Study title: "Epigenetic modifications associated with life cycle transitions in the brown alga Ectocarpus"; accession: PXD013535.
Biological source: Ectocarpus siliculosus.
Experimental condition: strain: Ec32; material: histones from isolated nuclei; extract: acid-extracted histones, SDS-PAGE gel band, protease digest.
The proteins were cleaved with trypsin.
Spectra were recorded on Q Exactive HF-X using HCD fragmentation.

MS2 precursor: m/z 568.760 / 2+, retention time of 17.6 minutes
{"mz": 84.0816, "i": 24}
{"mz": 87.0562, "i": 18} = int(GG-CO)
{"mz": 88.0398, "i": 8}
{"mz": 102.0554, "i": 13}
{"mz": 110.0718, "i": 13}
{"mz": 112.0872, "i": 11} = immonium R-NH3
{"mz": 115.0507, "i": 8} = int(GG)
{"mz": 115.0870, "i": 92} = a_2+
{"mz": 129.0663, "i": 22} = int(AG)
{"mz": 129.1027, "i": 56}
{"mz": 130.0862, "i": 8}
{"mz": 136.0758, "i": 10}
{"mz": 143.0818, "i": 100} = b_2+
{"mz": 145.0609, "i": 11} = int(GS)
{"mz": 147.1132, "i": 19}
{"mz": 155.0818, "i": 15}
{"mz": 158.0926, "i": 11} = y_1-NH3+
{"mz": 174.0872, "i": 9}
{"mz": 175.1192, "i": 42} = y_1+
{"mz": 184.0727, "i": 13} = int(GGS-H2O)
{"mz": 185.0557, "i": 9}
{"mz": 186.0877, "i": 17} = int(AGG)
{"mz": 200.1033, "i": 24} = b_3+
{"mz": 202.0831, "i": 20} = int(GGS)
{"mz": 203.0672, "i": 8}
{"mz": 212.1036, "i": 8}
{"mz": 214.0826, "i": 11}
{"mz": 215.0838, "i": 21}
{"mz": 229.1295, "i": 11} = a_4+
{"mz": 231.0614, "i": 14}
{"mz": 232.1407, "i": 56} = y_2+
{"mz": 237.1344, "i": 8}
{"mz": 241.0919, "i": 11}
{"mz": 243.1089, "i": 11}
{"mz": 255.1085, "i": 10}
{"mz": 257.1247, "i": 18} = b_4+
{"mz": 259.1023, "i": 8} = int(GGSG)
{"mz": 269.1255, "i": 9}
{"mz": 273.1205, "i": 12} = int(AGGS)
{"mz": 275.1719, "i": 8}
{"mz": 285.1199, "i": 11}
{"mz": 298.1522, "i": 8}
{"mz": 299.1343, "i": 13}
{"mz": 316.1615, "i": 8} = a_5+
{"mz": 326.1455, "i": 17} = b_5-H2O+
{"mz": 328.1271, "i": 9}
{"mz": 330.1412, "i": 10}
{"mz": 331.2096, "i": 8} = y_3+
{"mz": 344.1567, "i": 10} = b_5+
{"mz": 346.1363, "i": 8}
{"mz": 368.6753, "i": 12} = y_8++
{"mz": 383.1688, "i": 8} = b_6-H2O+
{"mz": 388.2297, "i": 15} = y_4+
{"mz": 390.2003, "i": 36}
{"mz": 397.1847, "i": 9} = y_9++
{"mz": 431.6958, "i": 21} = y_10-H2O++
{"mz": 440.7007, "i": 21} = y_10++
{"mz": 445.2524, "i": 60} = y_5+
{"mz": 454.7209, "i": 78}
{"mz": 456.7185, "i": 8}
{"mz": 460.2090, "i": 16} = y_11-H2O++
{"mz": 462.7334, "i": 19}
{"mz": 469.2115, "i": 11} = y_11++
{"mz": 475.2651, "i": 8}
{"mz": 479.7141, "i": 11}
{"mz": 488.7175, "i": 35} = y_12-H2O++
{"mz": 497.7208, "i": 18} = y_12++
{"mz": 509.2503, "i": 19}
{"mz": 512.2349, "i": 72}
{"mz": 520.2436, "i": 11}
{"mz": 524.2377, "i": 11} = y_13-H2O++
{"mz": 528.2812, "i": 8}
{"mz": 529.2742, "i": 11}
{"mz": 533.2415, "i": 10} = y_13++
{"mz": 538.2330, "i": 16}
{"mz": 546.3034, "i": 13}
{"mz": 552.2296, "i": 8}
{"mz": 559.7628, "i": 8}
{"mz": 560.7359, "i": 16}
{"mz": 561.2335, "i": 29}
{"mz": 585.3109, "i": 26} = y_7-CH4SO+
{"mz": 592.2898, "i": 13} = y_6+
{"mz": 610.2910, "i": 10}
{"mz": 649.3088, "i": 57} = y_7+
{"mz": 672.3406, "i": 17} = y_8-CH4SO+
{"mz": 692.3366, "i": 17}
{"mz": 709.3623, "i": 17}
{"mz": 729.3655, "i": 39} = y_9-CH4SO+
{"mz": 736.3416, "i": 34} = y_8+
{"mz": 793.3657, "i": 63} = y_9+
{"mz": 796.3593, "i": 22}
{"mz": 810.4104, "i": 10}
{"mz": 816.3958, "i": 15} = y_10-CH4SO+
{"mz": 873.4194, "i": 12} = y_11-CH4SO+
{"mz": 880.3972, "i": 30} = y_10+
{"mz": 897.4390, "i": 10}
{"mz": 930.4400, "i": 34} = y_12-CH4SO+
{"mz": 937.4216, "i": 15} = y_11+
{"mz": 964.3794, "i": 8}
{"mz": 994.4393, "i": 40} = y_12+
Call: AAGGSGSGM(ox)GGVGR [firm, 99%]
Modifications: oxidation on M9
Chemical formula: C42H73N17O18S
Monoisotopic mass: 1135.5040 Da
Explained intensity: 59%
Cleavages seen: 13 of 13
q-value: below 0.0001
From protein: Uncharacterized protein (Esi_0165_0041, D8LGB4)
Residues: 193-206
Residues the ladder does not order: none